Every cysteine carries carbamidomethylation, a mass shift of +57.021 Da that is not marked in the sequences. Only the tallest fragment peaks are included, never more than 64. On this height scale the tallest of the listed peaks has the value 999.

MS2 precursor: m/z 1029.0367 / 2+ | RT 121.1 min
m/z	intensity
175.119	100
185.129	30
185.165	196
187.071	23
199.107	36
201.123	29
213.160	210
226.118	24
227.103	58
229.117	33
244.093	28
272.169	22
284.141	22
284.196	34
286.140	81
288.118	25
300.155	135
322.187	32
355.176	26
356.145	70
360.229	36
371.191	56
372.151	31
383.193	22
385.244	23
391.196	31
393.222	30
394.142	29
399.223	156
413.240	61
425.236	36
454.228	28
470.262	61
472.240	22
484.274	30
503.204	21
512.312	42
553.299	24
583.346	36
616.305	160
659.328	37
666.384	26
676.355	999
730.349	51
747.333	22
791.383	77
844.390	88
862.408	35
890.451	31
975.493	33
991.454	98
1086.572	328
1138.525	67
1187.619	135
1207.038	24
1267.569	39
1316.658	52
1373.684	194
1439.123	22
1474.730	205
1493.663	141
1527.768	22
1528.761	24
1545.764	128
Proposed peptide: LVADLATGETPVVDPWAFR 0.99
Modified residues: none
Elemental formula: C95H145N23O28
Intensity explained: 71%
Protein's organism: Ruegeria pomeroyi
Order not shown by the fragments: L1-V2, P11-V12, P15-W16
Annotation: y1 175.119 | internal-LA 185.129 | a2 185.165 | internal-AD 187.071 | internal-TP 199.107 | internal-DL-28 201.123 | b2 213.160 | internal-DL 229.117 | internal-PW 284.141 | b3 284.196 | internal-VAD 286.140 | internal-TGE 288.118 | internal-ADL 300.155 | y2 322.187 | internal-PWA 355.176 | internal-ADLA 371.191 | y3 393.222 | b4 399.223 | b5 512.312 | b6 583.346 | y5-17 659.328 | b7-18 666.384 | y5 676.355 | y6 791.383 | y7 890.451 | y9 1086.572 | y10 1187.619 | y11 1316.658 | y12 1373.684 | y13 1474.730 | y14-18 1527.768 | y14-18+i 1528.761 | y14 1545.764

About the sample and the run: Species in the dataset: Alteromonas macleodii and Ruegeria pomeroyi DSS-3. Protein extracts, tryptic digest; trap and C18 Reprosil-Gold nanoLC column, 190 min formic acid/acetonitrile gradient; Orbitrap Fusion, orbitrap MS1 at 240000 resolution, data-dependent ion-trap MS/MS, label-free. Sample details: strain: DSS-3; material: cells; medium: glucose + acetate. Digestion was done with trypsin. The data come from Orbitrap Fusion.